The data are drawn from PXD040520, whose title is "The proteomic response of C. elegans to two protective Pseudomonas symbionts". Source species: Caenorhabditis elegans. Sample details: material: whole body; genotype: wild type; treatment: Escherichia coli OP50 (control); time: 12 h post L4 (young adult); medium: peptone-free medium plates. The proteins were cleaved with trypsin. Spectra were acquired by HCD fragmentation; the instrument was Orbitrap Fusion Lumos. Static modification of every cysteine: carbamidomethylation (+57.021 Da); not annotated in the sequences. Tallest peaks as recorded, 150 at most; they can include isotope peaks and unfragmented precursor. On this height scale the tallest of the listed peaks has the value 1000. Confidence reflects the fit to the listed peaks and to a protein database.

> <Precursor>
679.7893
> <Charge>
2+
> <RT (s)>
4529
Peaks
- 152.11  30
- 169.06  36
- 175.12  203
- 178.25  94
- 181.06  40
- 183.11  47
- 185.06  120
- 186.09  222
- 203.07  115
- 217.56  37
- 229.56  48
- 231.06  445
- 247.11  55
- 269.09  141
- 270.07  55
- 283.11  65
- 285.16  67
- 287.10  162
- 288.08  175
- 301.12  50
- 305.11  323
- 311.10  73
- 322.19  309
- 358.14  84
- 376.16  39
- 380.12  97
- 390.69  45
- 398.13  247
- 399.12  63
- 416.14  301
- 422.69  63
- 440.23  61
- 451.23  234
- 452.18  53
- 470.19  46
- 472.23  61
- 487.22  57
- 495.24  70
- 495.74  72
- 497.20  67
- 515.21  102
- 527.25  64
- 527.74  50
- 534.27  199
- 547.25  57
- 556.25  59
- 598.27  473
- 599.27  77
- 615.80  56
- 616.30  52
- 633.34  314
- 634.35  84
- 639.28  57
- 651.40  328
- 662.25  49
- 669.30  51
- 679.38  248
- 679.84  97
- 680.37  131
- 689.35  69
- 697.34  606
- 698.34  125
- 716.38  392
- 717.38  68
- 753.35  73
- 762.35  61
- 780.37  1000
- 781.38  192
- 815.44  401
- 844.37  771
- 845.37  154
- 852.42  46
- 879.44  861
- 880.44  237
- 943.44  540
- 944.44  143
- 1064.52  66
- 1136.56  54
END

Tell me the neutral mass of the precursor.
That works out to 1357.564 Da: (m/z − 1.00728) × 2.

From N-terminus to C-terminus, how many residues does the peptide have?
Length: 11 residues.

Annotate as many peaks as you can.
y1 (175.12) | int(GQ) (186.09) | a2 (203.07) | b2 (231.06) | int(VM[+15.9949]) (247.11) | b3-H2O (270.07) | int(GQV) (285.16) | b3 (288.08) | int(DGQ) (301.12) | y2 (322.19) | int(VM[+15.9949]E-H2O) (358.14) | int(VM[+15.9949]E) (376.16) | y6-CH4SO^2 (390.69) | b4-H2O (398.13) | b4-NH3 (399.12) | b4 (416.14) | y6^2 (422.69) | y7-CH4SO^2 (440.23) | y3 (451.23) | y7^2 (472.23) | a5 (487.22) | b5-H2O (497.20) | b5 (515.21) | y8-H2O^2 (527.25) | y8-NH3^2 (527.74) | y4-CH4SO (534.27) | y9-NH3^2 (556.25) | y4 (598.27) | y4 isotope (599.27) | y5-CH4SO (633.34) | y5-CH4SO isotope (634.35) | b6 (662.25) | y5 (697.34) | y5 isotope (698.34) | y6-CH4SO (780.37) | y6-CH4SO isotope (781.38) | y6 (844.37) | y6 isotope (845.37) | y7-CH4SO (879.44) | y7-CH4SO isotope (880.44) | y7 (943.44) | y7 isotope (944.44) | y9-CH4SO (1064.52)

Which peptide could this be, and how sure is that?
DDGQVM[+15.9949]VM[+15.9949]EFR - 99%